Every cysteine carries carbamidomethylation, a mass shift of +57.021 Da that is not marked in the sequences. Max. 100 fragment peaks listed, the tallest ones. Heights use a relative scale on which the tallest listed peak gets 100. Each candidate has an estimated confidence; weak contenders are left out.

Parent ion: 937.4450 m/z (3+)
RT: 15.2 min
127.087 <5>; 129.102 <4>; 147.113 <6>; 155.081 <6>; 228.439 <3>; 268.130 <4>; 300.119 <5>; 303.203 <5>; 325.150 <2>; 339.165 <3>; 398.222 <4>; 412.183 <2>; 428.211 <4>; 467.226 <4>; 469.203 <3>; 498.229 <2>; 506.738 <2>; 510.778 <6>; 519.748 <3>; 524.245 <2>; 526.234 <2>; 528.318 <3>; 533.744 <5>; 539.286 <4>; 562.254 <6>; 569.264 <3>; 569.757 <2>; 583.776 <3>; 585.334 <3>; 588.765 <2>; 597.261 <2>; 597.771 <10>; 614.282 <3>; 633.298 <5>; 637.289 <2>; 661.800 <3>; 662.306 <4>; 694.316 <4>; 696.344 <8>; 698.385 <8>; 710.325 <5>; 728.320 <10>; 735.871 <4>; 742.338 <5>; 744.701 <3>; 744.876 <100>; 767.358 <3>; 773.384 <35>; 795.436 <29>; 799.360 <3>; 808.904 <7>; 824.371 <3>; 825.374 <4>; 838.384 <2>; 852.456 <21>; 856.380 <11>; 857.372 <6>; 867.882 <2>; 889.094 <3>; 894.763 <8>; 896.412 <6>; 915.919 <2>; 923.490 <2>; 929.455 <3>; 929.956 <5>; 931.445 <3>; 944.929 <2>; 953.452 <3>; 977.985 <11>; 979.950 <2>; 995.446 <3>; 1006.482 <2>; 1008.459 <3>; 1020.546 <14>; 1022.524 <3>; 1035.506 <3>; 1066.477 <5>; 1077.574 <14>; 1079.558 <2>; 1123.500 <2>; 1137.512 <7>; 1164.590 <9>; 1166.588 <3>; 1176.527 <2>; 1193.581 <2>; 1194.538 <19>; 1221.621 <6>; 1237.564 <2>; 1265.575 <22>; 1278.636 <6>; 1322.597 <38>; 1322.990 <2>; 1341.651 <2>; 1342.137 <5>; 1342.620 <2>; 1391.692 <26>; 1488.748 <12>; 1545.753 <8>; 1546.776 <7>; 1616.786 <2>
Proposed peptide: GAP(ox)GEKGEGGPP(ox)GAAGPP(ox)GGSGPAGPP(ox)GPQGVK
Certainty: toss-up
Neutral mass: 2809.313 Da
Marked peaks:
- internal-GP-CO, 127.087
- y1-H2O, 129.102
- y1, 147.113
- internal-GP, 155.081
- internal-GPP(ox), 268.130
- internal-P(ox)GE, 300.119
- y3, 303.203
- internal-GGPP(ox), 325.150
- internal-PP(ox)GA, 339.165
- y8(2+), 398.222
- internal-PP(ox)GGS, 412.183
- internal-P(ox)GEK, 428.211
- internal-PP(ox)GAAG, 467.226
- internal-PP(ox)GGSG, 469.203
- y11(2+), 510.778
- y5, 528.318
- b12(2+), 533.744
- y12(2+), 539.286
- b13(2+), 562.254
- y6, 585.334
- b14-H2O(2+), 588.765
- b14(2+), 597.771
- internal-P(ox)GEKGE, 614.282
- b15(2+), 633.298
- b16(2+), 661.800
- b16(2+)+i, 662.306
- y16(2+), 696.344
- y7, 698.385
- b17(2+), 710.325
- y17-H2O(2+), 735.871
- b8, 742.338
- y17(2+), 744.876
- y18(2+), 773.384
- y8, 795.436
- b9, 799.360
- y19(2+), 808.904
- y9, 852.456
- b10, 856.380
- y31(3+), 894.763
- y10, 923.490
- y22(2+), 929.455
- y22(2+)+i, 929.956
- prec-H2O(3+), 931.445
- y23(2+), 977.985
- b24(2+), 979.950
- y24(2+), 1006.482
- b25(2+), 1008.459
- y11, 1020.546
- b12, 1066.477
- y12, 1077.574
- b13, 1123.500
- y13, 1164.590
- b14-H2O, 1176.527
- b14, 1194.538
- y14, 1221.621
- b15, 1265.575
- y15, 1278.636
- b16, 1322.597
- y31(2+), 1341.651
- y16, 1391.692
- y17, 1488.748
- y18, 1545.753
- y19, 1616.786

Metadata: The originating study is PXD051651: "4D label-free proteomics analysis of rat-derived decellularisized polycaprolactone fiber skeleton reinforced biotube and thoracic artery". The sample was obtained from Rattus norvegicus. Decellularized scaffolds trypsin-digested; peptides separated on EASY-nLC 1000 nano-UHPLC, NSI ionization, analysed label-free (4D) on Orbitrap Exploris 480. Conditions of this sample: material: decellularized polycaprolactone fiber reinforced biotube. The proteins underwent trypsin digestion. How were the ions fragmented? By HCD.